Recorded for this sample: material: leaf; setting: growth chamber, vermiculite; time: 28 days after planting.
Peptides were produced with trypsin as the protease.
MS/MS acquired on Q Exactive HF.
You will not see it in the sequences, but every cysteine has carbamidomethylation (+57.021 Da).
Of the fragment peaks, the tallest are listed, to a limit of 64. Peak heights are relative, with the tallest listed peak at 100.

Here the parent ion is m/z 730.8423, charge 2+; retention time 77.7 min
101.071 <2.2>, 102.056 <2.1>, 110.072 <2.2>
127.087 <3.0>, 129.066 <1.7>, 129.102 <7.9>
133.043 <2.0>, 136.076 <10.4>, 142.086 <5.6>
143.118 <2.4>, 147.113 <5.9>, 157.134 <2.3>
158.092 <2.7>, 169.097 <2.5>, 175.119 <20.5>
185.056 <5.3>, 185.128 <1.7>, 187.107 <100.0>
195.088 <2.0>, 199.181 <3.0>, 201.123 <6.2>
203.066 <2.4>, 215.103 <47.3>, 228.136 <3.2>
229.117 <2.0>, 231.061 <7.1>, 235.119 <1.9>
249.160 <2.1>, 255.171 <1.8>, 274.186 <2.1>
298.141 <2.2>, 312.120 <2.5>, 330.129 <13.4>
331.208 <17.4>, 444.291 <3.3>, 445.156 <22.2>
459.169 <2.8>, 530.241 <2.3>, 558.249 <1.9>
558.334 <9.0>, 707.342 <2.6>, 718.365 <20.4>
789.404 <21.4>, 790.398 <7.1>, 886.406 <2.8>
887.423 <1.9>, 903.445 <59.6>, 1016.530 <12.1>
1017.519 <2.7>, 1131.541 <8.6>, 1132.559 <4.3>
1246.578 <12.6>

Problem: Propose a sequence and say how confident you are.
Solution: DVDDINACNIGVR, 99%

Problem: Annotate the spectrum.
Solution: 133.043 is imm. C(cam), 158.092 is y1-NH3, 175.119 is y1, 187.107 is a2, 201.123 is internal DI-CO, 203.066 is internal DD-CO, 215.103 is b2, 228.136 is internal IN, 229.117 is internal DI, 231.061 is internal DD, 274.186 is y2, 312.120 is b3-H2O, 330.129 is b3, 331.208 is y3, 444.291 is y4, 445.156 is b4, 558.334 is y5, 718.365 is y6, 789.404 is y7, 903.445 is y8, 1016.530 is y9, 1246.578 is y11

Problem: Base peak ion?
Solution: m/z 187.107 is due to a2, that is, the first 2 residues (DV), charge 1+, minus CO.